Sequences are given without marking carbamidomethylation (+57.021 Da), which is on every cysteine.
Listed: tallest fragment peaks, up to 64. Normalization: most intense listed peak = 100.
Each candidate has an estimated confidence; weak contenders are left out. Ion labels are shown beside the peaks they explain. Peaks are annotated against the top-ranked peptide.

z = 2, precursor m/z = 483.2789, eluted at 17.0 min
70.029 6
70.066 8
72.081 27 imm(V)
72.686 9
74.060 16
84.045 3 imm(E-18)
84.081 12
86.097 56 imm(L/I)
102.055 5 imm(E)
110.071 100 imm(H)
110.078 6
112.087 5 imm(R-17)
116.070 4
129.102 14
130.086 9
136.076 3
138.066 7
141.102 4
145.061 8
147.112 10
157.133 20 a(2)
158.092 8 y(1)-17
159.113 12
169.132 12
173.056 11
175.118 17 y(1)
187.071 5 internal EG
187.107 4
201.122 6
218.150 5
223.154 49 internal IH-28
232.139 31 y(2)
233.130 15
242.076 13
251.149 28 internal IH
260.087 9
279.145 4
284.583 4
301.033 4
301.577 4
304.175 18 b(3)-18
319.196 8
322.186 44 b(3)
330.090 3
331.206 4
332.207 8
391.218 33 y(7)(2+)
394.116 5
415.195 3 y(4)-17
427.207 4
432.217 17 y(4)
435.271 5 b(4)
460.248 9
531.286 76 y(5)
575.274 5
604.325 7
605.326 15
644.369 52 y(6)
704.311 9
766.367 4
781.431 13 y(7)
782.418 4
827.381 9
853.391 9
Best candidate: AIHIVAEGR
Confidence: 65%
Not ruled out: AIHLVAEGR (35%)
Neutral mass: 964.543 Da

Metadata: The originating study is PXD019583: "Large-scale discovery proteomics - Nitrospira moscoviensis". The sample was taken from Nitrospira moscoviensis. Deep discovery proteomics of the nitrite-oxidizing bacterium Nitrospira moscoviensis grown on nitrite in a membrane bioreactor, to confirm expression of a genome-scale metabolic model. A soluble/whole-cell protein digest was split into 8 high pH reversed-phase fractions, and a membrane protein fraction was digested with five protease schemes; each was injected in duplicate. The sample: run type: fraction series; strain: M-1; genome: NZ_CP011801.1; material: cells; medium: NOB mineral salts medium with nitrite; setting: membrane bioreactor, steady state; extract: soluble protein fraction, high pH reversed-phase fractionated; fraction: high pH fraction 8. Enzymatic digestion was performed using trypsin. What were the spectra measured on? Q Exactive.